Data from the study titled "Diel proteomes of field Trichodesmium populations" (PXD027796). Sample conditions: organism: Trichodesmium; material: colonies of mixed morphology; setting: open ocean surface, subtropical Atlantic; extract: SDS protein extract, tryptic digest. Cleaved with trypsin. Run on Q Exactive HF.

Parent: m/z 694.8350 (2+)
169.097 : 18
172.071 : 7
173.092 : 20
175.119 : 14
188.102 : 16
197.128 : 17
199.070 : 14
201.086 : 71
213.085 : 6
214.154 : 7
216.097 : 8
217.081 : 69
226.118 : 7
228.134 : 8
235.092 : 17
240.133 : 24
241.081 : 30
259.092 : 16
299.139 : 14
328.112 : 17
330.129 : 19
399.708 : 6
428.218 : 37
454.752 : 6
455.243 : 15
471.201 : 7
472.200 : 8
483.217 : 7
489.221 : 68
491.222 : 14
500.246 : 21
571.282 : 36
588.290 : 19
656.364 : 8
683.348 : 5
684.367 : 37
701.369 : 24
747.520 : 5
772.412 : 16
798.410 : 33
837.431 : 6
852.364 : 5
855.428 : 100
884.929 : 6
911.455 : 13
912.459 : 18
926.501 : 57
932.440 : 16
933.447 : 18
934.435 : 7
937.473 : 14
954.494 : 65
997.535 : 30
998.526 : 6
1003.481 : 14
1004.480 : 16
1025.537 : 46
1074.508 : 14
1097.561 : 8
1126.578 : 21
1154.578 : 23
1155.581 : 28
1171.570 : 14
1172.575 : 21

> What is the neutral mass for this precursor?
That works out to 1387.655 Da: (m/z − 1.00728) × 2.

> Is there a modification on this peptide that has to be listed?
No reportable modification.

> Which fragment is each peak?
- y(2), 235.092
- b(4), 500.246
- b(5), 571.282
- b(6), 684.367
- b(7), 798.410
- b(7)²⁺, 399.708
- b(8), 855.428
- b(8)²⁺, 428.218
- b(9), 954.494
- b(10), 1025.537
- b(11), 1154.578
- y(2)-H2O, 217.081
- b(4)-NH3, 483.217
- b(9)-NH3, 937.473
- a(9), 926.501
- a(10), 997.535
- a(11), 1126.578
- int(GVA), 228.134
- int(AEE), 330.129
- b(11) isotope, 1155.581

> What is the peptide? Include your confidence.
RVEDALNGVAEES (almost certain, 99%)

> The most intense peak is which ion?
The peak at m/z 855.428 is assigned to b(8), which represents the first 8 residues (RVEDALNG), charge 1+.

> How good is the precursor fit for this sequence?
-1.8 ppm, based on a calculated m/z of 694.8362.

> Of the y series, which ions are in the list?
y2.

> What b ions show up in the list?
b4, b5, b6, b7, b8, b9, b10 and b11.